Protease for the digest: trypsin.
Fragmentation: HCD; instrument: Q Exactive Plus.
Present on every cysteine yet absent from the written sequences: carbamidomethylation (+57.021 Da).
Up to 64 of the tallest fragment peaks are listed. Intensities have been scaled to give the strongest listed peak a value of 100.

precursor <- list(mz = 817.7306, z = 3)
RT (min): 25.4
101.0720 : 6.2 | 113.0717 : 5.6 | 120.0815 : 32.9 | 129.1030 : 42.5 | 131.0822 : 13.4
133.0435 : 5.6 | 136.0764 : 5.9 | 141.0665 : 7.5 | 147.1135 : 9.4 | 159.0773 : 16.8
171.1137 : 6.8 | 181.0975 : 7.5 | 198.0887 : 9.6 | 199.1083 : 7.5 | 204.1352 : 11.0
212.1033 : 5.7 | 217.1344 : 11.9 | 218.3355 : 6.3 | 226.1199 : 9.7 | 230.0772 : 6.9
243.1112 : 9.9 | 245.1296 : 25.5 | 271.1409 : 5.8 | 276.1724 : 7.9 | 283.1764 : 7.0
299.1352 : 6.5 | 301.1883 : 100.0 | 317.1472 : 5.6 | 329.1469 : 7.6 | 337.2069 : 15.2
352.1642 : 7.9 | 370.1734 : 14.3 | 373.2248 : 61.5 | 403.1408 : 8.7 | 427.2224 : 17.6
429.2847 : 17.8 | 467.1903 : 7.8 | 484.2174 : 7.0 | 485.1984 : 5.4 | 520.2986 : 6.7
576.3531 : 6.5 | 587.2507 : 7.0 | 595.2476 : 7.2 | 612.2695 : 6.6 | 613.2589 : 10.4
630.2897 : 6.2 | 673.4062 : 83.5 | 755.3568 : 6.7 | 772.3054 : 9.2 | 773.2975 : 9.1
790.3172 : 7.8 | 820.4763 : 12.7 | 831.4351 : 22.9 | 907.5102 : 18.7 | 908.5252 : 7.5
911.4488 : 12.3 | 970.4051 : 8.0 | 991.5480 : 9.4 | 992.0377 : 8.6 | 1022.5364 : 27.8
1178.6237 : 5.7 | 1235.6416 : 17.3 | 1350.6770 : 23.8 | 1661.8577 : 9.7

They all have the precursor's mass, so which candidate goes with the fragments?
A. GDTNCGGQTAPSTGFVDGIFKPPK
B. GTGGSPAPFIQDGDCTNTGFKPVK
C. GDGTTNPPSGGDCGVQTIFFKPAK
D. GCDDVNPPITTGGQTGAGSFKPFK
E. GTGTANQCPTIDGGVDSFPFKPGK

GTGTANQCPTIDGGVDSFPFKPGK, labeled E. The matched b and y ions number 4 for A, 3 for B, 2 for C, 2 for D and 20 for E.

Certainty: 99%
Annotation: 101.0720 is immonium Q, 120.0815 is immonium F, 129.1030 is y1-H2O, 131.0822 is a2, 133.0435 is immonium C(cam), 141.0665 is b2-H2O, 147.1135 is y1, 159.0773 is b2, 171.1137 is internal PT-CO, 181.0975 is internal PT-H2O, 198.0887 is b3-H2O, 199.1083 is internal PT, 204.1352 is y2, 217.1344 is internal FP-CO, 230.0772 is internal DGG, 243.1112 is internal NQ, 245.1296 is internal FP, 276.1724 is internal FK, 283.1764 is y3-H2O, 299.1352 is b4-H2O, 301.1883 is y3, 317.1472 is b4, 329.1469 is internal DGGV, 337.2069 is y6(2+), 370.1734 is b5-H2O, 373.2248 is internal PFK, 403.1408 is internal NQC, 427.2224 is internal PTID, 429.2847 is y4, 484.2174 is b6-H2O, 485.1984 is b6-NH3, 520.2986 is internal FPFK, 576.3531 is y5, 613.2589 is b7-NH3, 630.2897 is b7, 673.4062 is y6, 772.3054 is b8-H2O, 773.2975 is b8-NH3, 790.3172 is b8, 820.4763 is y7, 831.4351 is y16(2+), 907.5102 is y8, 908.5252 is y8 iso1, 911.4488 is y17(2+), 970.4051 is b10-H2O, 1022.5364 is y9, 1178.6237 is y11, 1235.6416 is y12, 1350.6770 is y13, 1661.8577 is y16